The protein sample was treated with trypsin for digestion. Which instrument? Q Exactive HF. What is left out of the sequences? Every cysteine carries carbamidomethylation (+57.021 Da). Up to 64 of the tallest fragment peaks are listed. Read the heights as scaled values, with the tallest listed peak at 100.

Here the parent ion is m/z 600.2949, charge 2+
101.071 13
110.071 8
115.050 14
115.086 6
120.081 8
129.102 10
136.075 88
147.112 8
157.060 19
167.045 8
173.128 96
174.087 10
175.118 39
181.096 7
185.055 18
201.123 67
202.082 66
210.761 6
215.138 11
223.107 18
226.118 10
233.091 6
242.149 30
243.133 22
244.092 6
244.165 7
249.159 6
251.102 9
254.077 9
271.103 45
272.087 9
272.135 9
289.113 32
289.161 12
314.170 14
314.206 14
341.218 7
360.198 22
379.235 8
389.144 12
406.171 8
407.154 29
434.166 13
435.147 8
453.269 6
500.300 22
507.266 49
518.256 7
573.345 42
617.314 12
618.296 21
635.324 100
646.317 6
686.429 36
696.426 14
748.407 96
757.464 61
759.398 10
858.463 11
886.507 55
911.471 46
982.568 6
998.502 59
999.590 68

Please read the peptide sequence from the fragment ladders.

The 2+ precursor ion, m/z 600.2949, has neutral mass 1198.575 Da.

Here is the y series, read from the C-terminus and starting from water plus a proton (19.018):
y1 175.118: +156.100 = R
y2 289.161: +114.043 = N
y3 360.198: +71.037 = A
y4 507.266: +147.068 = F
y5 635.324: +128.058 = Q
y6 748.407: +113.083 = L/I
y7 911.471: +163.064 = Y
y8 998.502: +87.031 = S
Gap from the last y ion to MH+: 201.08 = possibly N + S (order not shown)

b series from the N-terminal end, starting value H+ (1.007):
b2 202.082: +201.075 = possibly N + S (order not shown)
b3 289.113: +87.031 = S

Putting the steps together: <gap 201.075>SYLQFANR. This is not a full sequence. L = Leu or Ile.

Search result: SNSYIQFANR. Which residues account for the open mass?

SN accounts for the 201.075 gap (calc. 201.075).
Calculated mass 1198.573 Da; observed 1198.575 Da.

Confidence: very strong
Assigned peaks: imm(Q) = 101.071, imm(F) = 120.081, imm(Y) = 136.075, a_2 = 174.087, y_1 = 175.118, b_2-NH3 = 185.055, b_2 = 202.082, internal SY-CO = 223.107, internal SY-H2O = 233.091, internal IQ = 242.149, internal SY = 251.102, b_3-H2O = 271.103, b_3-NH3 = 272.087, y_2-NH3 = 272.135, b_3 = 289.113, y_2 = 289.161, y_3 = 360.198, b_4-H2O = 434.166, b_4-NH3 = 435.147, y_4 = 507.266, y_5-NH3 = 618.296, y_5 = 635.324, y_6 = 748.407, y_7 = 911.471, y_8 = 998.502
Probable second peptide in the scan: TVLEALGNVKR (2+, m/z 600.36): b_2 = 201.123, b_3 = 314.206, y_5 = 573.345, y_6 = 686.429, y_7 = 757.464, y_8 = 886.507, y_9 = 999.590